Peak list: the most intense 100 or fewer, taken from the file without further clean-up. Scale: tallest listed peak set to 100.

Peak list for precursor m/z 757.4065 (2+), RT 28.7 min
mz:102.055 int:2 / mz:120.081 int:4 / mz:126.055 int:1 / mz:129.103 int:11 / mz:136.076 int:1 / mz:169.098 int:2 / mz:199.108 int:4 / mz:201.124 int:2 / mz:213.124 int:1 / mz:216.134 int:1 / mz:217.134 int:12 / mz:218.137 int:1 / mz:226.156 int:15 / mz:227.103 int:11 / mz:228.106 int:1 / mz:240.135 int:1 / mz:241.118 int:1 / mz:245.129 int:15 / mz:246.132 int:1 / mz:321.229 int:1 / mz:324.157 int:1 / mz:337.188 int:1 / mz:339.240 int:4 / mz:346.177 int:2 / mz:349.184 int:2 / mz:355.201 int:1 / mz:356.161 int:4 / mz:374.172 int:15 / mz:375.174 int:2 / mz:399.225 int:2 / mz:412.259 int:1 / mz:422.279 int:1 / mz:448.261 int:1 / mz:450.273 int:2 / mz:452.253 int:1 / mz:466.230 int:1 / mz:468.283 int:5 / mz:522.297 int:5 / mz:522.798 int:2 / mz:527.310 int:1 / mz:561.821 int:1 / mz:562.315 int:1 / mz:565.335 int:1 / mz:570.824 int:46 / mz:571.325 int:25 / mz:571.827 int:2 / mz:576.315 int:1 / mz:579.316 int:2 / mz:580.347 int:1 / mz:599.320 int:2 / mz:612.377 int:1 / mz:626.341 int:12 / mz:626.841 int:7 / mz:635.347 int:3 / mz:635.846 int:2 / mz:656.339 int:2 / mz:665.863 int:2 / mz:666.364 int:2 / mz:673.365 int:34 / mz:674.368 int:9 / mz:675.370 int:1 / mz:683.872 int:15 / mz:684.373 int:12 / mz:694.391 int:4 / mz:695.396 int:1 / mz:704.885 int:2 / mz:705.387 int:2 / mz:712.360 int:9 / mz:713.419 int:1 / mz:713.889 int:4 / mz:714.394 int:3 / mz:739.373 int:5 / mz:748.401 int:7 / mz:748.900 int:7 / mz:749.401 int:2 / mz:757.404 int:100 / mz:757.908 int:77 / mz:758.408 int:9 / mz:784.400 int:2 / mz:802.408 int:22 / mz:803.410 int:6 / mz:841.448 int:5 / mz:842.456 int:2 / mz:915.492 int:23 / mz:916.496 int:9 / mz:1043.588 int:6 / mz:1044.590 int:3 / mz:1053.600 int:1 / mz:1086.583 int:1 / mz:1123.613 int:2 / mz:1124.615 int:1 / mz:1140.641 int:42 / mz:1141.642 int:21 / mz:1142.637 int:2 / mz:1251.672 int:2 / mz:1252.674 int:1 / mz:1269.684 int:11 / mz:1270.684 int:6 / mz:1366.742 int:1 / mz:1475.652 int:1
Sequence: FPEPKIEPQVSRS, 99%
Modifications: none | Theoretical neutral mass: 1512.7936 Da | Intensity explained: 91% | Backbone bonds with an ion: 10 of 12 | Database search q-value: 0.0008 | Protein: ATP synthase-coupling factor 6, mitochondrial (LOC103507338, A0A1S3CXW6) | Protein positions: 94-106 | Order not shown by the fragments: Q9-V10, S11-R12
Labelled peaks: y3 at 349.184; y5 at 576.315; y6 at 673.365; y6++ at 337.188; y7 at 802.408; y8 at 915.492; y9 at 1043.588; y9++ at 522.297; y10 at 1140.641; y10++ at 570.824; y11 at 1269.684; y11++ at 635.347; y12 at 1366.742; y12++ at 683.872; b2 at 245.129; b3 at 374.172; b5 at 599.320; b7 at 841.448; b12++ at 704.885; y6-NH3 at 656.339; y7-H2O at 784.400; y10-NH3 at 1123.613; y10-H2O++ at 561.821; y10-NH3++ at 562.315; y11-H2O at 1251.672; y11-H2O++ at 626.341; b3-H2O at 356.161; b6-H2O at 694.391; a2 at 217.134; a3 at 346.177; a5 at 571.325; prec-H2O++ at 748.401; prec-NH3++ at 748.900; prec++ at 757.404; internal PE-CO at 199.108; internal PK at 226.156; internal PE at 227.103; internal PEP at 324.157; internal PKI at 339.240; internal EPK at 355.201; internal PEPK at 452.253; internal EPKI at 468.283; internal PEPKI at 565.335; immonium E at 102.055; immonium F at 120.081; a2 13C at 218.137; internal PE 13C at 228.106; b2 13C at 246.132; b3 13C at 375.174; y9++ 13C at 522.798; y11-H2O++ 13C at 626.841; y11++ 13C at 635.846; y6 13C at 674.368; y6 13C2 at 675.370; y12++ 13C at 684.373; b6-H2O 13C at 695.396; b12++ 13C at 705.387; prec-NH3++ 13C at 749.401; prec++ 13C at 757.908; prec++ 13C2 at 758.408; y7 13C at 803.410; b7 13C at 842.456; y8 13C at 916.496; y9 13C at 1044.590; y10-NH3 13C at 1124.615; y10 13C at 1141.642; y10 13C2 at 1142.637; y11-H2O 13C at 1252.674; y11 13C at 1270.684

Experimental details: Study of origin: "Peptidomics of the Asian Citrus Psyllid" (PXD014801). organism=Diaphorina citri. The experiment did not involve protease digestion of the sample. Mass spectrometer used: Orbitrap Fusion Lumos.